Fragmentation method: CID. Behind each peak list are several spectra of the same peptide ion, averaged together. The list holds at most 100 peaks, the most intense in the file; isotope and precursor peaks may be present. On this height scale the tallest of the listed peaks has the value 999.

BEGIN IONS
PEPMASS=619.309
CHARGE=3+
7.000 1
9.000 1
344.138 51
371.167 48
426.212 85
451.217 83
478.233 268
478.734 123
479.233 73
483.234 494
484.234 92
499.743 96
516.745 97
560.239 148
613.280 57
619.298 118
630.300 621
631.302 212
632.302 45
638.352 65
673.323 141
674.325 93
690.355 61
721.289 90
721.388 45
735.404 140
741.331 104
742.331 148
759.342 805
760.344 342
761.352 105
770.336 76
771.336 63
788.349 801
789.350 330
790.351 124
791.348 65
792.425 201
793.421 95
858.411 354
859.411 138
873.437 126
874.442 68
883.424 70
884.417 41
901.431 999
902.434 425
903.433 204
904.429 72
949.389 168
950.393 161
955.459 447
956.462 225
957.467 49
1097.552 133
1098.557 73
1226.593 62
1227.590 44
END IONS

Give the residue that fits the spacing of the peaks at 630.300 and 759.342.
For a gap of 129.042, the match is glutamate (E), with residue mass 129.043.

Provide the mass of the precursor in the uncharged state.
Neutral mass = 3 × (m/z − 1.00728) = 1854.905 Da.

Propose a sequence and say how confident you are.
KGC[+57.0215]VDLDLPVEFGGGHR
ID confidence: very high

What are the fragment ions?
426.21,y4
483.23,y5
630.30,y6
759.34,y7
858.41,y8
955.46,y9
478.23,y9^2+
560.24,b5
673.32,b6
788.35,b7
901.43,b8
451.22,b8^2+
499.74,b9^2+
1097.55,b10
1226.59,b11
613.28,y6-NH3
741.33,y7-H2O
371.17,y7-H2O^2+
770.34,b7-H2O
883.42,b8-H2O
760.34,a7
873.44,a8
619.30,prec^3+
344.14,int. DLD
478.73,y9^2+ 13C
479.23,y9^2+ 13C2
484.23,y5 13C
631.30,y6 13C
632.30,y6 13C2
674.33,b6 13C
761.35,a7 13C
771.34,b7-H2O 13C
789.35,b7 13C
790.35,b7 13C2
791.35,b7 13C3
859.41,y8 13C
874.44,a8 13C
884.42,b8-H2O 13C
902.43,b8 13C
903.43,b8 13C2
904.43,b8 13C3
956.46,y9 13C
957.47,y9 13C2
1098.56,b10 13C
1227.59,b11 13C

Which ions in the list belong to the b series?
b5, b6, b7, b8, b9, b10 and b11.

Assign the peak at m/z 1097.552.
It is b10 at m/z 1097.552: the first 10 residues (KGCVDLDLPV), charge 1+.

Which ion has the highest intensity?
Peak m/z 901.431 -> b8: the first 8 residues (KGCVDLDL), charge 1+.